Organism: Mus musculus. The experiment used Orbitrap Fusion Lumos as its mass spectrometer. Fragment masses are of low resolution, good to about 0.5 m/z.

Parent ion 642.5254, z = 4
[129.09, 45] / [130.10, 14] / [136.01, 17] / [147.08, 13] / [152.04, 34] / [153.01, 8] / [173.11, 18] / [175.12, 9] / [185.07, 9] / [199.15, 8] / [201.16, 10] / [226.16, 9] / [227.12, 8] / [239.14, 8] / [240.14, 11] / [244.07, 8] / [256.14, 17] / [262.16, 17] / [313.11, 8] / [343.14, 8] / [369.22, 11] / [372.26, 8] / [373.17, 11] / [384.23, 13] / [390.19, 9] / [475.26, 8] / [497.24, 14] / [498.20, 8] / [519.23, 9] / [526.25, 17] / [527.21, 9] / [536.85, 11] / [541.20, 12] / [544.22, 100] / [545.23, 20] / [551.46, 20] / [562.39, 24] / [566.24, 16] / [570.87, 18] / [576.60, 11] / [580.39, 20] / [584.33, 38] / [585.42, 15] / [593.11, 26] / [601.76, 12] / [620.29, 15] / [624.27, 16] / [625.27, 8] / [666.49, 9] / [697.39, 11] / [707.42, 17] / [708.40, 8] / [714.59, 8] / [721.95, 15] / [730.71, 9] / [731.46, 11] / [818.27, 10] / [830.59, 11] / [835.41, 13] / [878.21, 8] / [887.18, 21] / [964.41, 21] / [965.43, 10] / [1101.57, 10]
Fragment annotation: [(147.08, "y_1 +K"), (262.16, "y_2 +D"), (390.19, "y_3 +Q"), (519.23, "y_4 +E"), (620.29, "y_5 +T"), (707.42, "y_6 +S"), (835.41, "y_7 +Q"), (964.41, "y_8 +E"), (1101.57, "y_9 +H"), (551.46, "y_9(2+)"), (601.76, "y_10(2+) +T"), (666.49, "y_11(2+) +E"), (730.71, "y_12(2+) +E"), (201.16, "b_2 +AE"), (584.33, "b_6"), (697.39, "b_7 +L"), (129.09, "y_1-H2O"), (244.07, "y_2-H2O"), (372.26, "y_3-H2O"), (373.17, "y_3-NH3"), (721.95, "y_12-H2O(2+)"), (173.11, "a_2"), (585.42, "b_6 13C"), (708.40, "y_6 13C"), (965.43, "y_8 13C")]
Rank 1: AEKPSALNS(ph)EEETHEQSTEQDK 0.98
Elemental formula: C100H160N29O48P
Explained intensity: 38%
Organism: Mus musculus
Neutral mass: 2566.072 Da